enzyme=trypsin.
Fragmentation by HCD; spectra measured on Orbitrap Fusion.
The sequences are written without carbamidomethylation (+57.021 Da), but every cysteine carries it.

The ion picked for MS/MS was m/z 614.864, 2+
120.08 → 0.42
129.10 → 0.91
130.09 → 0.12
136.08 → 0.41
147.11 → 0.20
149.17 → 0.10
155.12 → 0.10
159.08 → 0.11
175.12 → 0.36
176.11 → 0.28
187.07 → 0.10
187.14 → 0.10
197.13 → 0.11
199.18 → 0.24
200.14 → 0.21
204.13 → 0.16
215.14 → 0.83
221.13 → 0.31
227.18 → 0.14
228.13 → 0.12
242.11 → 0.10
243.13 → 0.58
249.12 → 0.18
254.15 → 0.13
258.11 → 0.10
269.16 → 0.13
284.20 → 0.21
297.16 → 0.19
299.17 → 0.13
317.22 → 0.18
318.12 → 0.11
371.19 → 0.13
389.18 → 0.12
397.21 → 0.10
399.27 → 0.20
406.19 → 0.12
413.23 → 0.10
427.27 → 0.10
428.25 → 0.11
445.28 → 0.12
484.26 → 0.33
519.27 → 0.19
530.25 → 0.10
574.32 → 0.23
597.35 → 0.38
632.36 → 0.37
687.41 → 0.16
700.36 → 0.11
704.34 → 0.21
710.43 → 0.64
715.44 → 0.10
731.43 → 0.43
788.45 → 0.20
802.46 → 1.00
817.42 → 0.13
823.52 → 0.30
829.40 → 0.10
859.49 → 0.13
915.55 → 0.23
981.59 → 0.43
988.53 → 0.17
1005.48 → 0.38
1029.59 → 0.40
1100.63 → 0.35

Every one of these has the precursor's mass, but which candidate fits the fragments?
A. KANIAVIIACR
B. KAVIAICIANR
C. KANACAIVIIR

A, which is KANIAVIIACR. Ion types: b and y; matched: 11 for A, 5 for B and 5 for C.

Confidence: confident, 99%
Assigned peaks:
  175.12 y(1)
  200.14 b(2)
  284.20 int IAV
  297.16 b(3)-NH3
  299.17 int ANI
  318.12 y(2)-NH3
  399.27 a(4)
  406.19 y(3)
  427.27 b(4)
  519.27 y(4)
  632.36 y(5)
  731.43 y(6)
  802.46 y(7)
  915.55 y(8)
  1029.59 y(9)
  1100.63 y(10)
Likely also present: LEEATIEQLGK/2 at m/z 615.83, with y(1) 147.11, y(2) 204.13, b(2) 243.13, y(3) 317.22, y(4) 445.28, y(5) 574.32, y(6) 687.41, y(7) 788.45, y(8) 859.49, y(9) 988.53